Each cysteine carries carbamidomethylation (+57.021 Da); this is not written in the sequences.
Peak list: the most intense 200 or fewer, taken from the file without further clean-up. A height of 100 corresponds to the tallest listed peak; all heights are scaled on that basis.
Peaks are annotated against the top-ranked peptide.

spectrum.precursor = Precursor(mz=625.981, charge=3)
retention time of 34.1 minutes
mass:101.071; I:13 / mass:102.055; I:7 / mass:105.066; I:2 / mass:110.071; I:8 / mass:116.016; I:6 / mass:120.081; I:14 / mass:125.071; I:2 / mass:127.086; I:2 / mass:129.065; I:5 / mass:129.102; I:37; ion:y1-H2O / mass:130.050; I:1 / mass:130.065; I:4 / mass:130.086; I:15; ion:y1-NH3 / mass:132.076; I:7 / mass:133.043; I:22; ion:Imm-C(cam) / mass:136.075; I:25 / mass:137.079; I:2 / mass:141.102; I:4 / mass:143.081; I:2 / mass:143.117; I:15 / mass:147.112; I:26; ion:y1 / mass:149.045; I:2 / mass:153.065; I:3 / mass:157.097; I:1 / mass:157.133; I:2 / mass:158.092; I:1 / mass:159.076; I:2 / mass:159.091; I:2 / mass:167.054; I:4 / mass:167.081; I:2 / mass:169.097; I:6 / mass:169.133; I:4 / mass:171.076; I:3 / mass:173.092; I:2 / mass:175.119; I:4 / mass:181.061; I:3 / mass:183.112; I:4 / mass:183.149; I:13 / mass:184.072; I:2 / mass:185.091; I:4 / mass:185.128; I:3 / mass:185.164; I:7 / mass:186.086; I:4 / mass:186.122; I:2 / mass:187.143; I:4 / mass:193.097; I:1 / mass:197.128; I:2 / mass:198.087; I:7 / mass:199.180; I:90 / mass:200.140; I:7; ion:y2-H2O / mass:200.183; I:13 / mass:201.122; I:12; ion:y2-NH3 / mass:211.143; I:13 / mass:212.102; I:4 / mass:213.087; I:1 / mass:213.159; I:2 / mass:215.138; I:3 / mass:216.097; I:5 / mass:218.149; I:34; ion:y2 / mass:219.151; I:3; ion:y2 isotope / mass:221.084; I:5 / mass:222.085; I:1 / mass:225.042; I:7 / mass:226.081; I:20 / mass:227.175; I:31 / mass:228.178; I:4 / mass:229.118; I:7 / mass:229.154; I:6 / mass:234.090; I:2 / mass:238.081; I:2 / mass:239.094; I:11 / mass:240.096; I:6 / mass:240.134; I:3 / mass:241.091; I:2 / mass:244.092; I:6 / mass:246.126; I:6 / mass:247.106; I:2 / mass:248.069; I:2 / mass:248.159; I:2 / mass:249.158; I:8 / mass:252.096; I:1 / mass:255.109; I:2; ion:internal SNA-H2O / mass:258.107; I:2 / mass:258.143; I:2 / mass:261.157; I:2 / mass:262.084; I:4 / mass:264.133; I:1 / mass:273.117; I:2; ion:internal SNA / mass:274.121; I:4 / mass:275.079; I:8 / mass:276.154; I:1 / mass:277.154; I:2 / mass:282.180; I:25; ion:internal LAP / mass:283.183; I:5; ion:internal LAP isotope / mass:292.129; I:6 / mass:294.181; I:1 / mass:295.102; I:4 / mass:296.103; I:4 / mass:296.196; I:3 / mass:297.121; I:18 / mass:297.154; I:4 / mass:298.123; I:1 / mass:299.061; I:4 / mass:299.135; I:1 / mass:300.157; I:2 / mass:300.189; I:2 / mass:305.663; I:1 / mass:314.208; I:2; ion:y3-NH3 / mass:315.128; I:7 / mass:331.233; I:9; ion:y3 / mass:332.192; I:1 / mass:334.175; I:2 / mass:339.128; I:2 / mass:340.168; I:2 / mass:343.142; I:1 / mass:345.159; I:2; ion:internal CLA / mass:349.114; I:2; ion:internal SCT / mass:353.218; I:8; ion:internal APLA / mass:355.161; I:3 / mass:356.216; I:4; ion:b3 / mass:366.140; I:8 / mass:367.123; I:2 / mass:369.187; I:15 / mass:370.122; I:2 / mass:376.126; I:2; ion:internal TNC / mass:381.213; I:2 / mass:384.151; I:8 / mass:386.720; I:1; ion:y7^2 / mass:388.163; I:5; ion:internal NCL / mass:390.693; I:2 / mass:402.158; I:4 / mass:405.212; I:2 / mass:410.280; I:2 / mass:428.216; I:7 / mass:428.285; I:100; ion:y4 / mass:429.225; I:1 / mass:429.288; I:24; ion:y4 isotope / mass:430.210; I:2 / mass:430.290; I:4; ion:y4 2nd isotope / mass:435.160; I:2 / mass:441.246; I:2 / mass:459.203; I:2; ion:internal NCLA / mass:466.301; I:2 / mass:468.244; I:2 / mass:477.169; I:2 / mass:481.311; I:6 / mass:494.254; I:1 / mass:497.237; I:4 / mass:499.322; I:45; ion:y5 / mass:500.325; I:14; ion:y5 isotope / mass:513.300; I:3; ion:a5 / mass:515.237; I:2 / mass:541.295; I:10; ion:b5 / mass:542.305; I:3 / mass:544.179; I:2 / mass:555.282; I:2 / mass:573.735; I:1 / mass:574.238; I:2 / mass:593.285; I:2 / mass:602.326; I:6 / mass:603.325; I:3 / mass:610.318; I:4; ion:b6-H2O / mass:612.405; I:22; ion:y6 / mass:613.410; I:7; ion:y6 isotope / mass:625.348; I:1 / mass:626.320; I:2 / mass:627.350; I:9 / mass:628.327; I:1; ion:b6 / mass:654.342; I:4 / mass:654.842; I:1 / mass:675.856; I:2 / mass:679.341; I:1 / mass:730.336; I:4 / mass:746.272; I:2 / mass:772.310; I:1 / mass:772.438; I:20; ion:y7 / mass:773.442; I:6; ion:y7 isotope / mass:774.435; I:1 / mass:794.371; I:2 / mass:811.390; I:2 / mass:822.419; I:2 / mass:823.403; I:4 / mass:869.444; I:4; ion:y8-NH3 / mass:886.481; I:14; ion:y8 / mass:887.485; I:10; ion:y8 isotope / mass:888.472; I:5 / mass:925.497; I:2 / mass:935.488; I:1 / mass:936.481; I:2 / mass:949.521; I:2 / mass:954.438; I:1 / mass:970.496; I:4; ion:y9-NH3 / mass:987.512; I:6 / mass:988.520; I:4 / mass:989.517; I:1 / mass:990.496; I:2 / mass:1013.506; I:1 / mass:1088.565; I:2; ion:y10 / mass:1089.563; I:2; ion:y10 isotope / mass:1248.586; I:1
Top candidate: (+42.01)-IISNASCTTNCLAPLAK, almost certain, 99%
Modified residues: acetylation on the N-terminus
Molecular formula: C78H134N22O27S2
Calculated mass: 1874.9230 Da
Intensity explained: 41%
Measured neutral mass: 1874.921 Da

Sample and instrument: Sampled organism(s): Homo sapiens. Sample details: run type: fraction series; strain: HCCLM3; material: cells; health: hepatocellular carcinoma; method: Q Exactive, data-dependent LC-MS/MS. The fragments were produced by HCD.